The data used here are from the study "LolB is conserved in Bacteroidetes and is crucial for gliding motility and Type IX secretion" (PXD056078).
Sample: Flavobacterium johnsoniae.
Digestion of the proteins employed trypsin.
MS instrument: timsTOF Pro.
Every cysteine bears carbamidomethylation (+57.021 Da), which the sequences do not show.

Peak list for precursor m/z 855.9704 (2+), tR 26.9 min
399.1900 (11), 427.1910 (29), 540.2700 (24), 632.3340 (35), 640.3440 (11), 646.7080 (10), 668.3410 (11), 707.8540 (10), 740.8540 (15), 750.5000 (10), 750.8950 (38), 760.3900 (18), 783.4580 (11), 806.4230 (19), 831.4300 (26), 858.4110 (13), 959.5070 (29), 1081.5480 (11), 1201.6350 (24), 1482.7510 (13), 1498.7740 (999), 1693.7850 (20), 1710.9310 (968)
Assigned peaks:
- y5, 632.33
- y6 +Q, 760.39
- y7 +A, 831.43
- y8 +K, 959.51
- y10 +EI, 1201.64
- y13 +PAE, 1498.77
- y14^2 +I, 806.42
- precursor, 1710.93
- int(PAEEI), 540.27
First choice: VIPAEEIKAQEELNK
How sure: near certain, 99%
Mods: none | Mass error: +3.7 ppm | Bonds covered: 7 of 14 | Organism: Flavobacterium johnsoniae